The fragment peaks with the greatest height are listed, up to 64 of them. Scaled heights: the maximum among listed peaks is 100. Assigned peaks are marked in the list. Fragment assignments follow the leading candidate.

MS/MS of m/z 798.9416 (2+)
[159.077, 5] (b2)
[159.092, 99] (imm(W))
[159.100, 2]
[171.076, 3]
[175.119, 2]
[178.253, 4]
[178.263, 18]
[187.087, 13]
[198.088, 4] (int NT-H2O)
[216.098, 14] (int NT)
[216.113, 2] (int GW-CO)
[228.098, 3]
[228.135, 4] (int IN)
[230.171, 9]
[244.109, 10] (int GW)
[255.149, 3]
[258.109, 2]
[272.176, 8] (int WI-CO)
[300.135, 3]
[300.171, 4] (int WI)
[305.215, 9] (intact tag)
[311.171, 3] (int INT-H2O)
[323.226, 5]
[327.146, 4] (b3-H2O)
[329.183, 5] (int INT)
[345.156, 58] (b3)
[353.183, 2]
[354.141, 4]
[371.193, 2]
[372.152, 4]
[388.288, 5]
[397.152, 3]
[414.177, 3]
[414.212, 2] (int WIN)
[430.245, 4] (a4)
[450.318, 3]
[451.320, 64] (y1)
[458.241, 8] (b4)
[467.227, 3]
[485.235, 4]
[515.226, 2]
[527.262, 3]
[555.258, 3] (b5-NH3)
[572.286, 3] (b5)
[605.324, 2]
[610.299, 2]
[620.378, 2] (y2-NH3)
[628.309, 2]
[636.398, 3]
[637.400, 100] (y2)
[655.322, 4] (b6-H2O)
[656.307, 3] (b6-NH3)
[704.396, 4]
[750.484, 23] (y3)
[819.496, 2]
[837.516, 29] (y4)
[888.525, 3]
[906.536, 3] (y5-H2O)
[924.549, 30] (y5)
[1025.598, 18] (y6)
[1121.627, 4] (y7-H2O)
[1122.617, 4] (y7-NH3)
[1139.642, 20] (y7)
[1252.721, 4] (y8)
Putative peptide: TGWINTSSIWK[TMTpro] - high, 99%
Error: +3.4 ppm | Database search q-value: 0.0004 | Protein match: Isoleucine--tRNA ligase, mitochondrial (Iars2, Q8BIJ6) | Protein positions: 861-871 | Protein's organism: Mus musculus | Observed mass: 1595.869 Da

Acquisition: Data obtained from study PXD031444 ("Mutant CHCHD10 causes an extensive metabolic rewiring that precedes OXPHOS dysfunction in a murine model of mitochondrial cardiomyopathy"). Sample species: Mus musculus. Sample conditions: material: heart. Proteins were cut into peptides with trypsin. The instrument in this experiment was Orbitrap Fusion Lumos; ions were fragmented by HCD.